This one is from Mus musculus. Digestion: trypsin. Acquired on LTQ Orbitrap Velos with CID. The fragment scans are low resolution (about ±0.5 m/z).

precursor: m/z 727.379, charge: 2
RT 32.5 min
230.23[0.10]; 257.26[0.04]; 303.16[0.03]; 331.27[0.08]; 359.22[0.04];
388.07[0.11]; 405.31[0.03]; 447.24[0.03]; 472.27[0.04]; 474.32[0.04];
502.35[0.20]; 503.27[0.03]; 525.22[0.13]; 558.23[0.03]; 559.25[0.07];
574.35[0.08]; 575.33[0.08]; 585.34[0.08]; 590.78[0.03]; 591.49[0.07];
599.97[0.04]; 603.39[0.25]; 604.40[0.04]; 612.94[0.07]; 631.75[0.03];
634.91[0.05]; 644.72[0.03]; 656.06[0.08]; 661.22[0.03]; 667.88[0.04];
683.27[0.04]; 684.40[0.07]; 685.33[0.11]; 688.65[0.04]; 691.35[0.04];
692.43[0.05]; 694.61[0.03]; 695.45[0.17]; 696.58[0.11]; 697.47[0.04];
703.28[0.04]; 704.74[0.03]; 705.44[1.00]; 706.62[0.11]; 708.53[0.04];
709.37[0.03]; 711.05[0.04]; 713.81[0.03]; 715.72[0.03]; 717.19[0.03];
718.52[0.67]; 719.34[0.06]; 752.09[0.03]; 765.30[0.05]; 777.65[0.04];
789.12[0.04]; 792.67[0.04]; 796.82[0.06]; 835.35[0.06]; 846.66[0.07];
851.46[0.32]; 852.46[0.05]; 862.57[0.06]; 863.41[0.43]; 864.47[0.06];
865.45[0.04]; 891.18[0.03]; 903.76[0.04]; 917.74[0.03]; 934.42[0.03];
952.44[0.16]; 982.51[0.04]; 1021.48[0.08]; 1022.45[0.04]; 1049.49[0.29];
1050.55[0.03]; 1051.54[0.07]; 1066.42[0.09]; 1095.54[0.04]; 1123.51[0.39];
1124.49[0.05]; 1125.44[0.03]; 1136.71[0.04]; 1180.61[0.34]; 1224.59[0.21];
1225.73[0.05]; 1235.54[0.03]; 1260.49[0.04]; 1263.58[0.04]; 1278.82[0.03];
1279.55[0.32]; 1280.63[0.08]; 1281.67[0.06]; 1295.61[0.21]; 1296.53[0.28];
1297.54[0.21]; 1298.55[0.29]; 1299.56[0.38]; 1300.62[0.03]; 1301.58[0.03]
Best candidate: [+229.1629]-TGNTPYWMVR
Probability correct: 0.99
Chemical formula: C63[13C]4H101N16[15N]O17S | Calculated monoisotopic mass: 1452.7387 Da | Species: Mus musculus | Measured neutral mass: 1452.743 Da | Stretches of unproven order: P5-Y6
Ion assignments:
prec-18(2+) 718.52
b6 863.41
y9 1123.51
b8 1180.61
b9 1279.55
y6 851.46
b7 1049.49
b4 603.39
b3 502.35
y7 952.44
b2 388.07
y8 1066.42
b9 M+1 1280.63
a4 575.33
b4-18 585.34
y4-17 574.35
b1 331.27
b6 M+1 864.47
y6 M+1 852.46
y9 M+1 1124.49
a3 474.32
b5-17 683.27
b4 M+1 604.40
y7-18 934.42
y3 405.31
b3 M+1 503.27
a1 303.16
b7 M+1 1050.55